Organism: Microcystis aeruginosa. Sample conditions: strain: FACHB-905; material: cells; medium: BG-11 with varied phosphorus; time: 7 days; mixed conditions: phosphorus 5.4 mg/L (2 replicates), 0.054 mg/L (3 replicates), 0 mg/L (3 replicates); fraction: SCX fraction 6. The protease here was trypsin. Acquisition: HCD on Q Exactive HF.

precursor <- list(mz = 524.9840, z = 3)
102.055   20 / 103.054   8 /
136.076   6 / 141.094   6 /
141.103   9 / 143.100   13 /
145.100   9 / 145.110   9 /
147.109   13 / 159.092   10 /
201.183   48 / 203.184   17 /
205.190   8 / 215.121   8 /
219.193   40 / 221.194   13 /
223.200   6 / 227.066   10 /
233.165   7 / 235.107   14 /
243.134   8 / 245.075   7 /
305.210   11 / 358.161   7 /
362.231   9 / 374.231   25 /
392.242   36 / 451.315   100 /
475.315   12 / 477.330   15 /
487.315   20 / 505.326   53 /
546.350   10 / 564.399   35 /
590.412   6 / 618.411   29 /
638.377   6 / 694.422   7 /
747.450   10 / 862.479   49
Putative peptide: (itraq8)-SLLEDFLK(itraq8) (prob. 99%)
PTMs: an iTRAQ 8-plex tag on the N-terminus and an iTRAQ 8-plex tag on K8; Chemical formula: C59[13C]14H121N15[15N]2O20; Precursor mass error: -5.2 ppm; Bonds covered: 7 of 7; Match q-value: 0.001; Source protein: Threonine--tRNA ligase (thrS, B0JLE1); Location: 226-233
Peak assignments:
mz,ion
451.315,y1+
564.399,y2+
392.242,b1+
505.326,b2+
618.411,b3+
747.450,b4+
862.479,b5+
487.315,b2-H2O+
477.330,a2+
590.412,a3+
227.066,int(ED-H2O)
243.134,int(LE)
245.075,int(ED)
358.161,int(LED)
102.055,imm E
305.210,cleaved tag